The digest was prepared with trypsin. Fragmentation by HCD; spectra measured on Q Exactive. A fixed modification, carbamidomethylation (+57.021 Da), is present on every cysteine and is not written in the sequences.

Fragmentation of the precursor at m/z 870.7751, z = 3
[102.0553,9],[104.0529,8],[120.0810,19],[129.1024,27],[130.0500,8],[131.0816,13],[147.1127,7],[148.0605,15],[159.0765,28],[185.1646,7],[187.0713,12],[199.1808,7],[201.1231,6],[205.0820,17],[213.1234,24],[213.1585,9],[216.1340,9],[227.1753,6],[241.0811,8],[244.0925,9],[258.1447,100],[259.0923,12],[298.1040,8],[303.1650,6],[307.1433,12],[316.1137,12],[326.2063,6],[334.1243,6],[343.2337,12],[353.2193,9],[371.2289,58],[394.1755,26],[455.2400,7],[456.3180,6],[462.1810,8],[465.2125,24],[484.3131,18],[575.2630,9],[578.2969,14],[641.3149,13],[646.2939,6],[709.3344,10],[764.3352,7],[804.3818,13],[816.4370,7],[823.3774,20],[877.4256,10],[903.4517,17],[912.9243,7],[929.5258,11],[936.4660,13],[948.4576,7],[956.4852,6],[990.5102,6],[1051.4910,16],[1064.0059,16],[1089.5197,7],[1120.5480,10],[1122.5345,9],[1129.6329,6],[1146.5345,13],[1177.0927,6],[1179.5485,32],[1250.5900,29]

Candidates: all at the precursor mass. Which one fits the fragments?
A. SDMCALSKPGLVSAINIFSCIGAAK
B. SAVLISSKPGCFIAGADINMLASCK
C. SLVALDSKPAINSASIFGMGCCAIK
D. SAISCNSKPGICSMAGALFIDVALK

B = SAVLISSKPGCFIAGADINMLASCK.

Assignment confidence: secure
Interpreted peaks: y1 at 147.1127, y2 at 307.1433, y3 at 394.1755, y4 at 465.2125, y5 at 578.2969, y6 at 709.3344, y7 at 823.3774, y8 at 936.4660, y9 at 1051.4910, y10 at 1122.5345, y11 at 1179.5485, y12 at 1250.5900, y17^2 at 912.9243, y20^2 at 1064.0059, y21^2 at 1120.5480, y22^2 at 1177.0927, b2 at 159.0765, b3 at 258.1447, b4 at 371.2289, b5 at 484.3131, y1-H2O at 129.1024, b4-H2O at 353.2193, a2 at 131.0816, a4 at 343.2337, a5 at 456.3180, VL-CO internal at 185.1646, AD internal at 187.0713, LI-CO internal at 199.1808, IS internal at 201.1231, VL internal at 213.1585, SK internal at 216.1340, LI internal at 227.1753, GAD internal at 244.0925, SSK internal at 303.1650, PGCF internal at 462.1810, PGCFI internal at 575.2630, imm(M) at 104.0529, imm(F) at 120.0810